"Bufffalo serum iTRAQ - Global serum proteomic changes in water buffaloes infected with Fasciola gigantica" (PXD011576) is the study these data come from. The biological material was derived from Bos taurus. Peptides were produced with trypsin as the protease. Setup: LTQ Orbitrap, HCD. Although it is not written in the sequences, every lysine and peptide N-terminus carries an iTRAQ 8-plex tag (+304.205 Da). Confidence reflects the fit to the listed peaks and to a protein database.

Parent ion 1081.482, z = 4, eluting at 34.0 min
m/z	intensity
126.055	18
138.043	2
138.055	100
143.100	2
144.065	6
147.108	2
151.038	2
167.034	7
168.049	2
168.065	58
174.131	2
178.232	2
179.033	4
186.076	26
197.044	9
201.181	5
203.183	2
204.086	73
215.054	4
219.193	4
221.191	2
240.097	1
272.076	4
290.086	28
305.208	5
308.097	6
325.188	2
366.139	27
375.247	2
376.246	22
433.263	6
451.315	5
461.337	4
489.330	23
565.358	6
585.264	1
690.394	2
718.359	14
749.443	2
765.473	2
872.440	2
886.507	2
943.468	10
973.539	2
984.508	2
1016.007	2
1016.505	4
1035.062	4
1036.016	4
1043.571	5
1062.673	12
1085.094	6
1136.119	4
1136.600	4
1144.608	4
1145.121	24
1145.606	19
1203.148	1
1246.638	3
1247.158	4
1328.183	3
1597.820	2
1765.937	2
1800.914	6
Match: AIPYHSYN[Glycan:HexNAc4Hex5NeuGc2]ASINK (90%)
Modified residues: an N-glycan of composition HexNAc4Hex5NeuGc2 on N8; Theoretical neutral mass: 4321.9091 Da; Share of listed intensity explained: 70%; Bonds covered: 9 of 12; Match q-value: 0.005; From protein: Coagulation factor IX (F9, P00741); Organism: Bos taurus; Order not shown by the fragments: P3-Y4, N8-A9, S10-I11
Peaks accounted for:
451.32,y1
565.36,y2
765.47,y4
1597.82,y11
376.25,b1
489.33,b2
749.44,b4
886.51,b5
973.54,b6
1136.60,b7
461.34,a2
138.06,HexNAc fragment
144.07,HexNAc fragment
168.07,HexNAc-2H2O
186.08,HexNAc-H2O
204.09,HexNAc
290.09,NeuGc-H2O
308.10,NeuGc
366.14,HexHexNAc
1043.57,Y0++
1145.12,Y1++
1246.64,Y2++
305.21,whole tag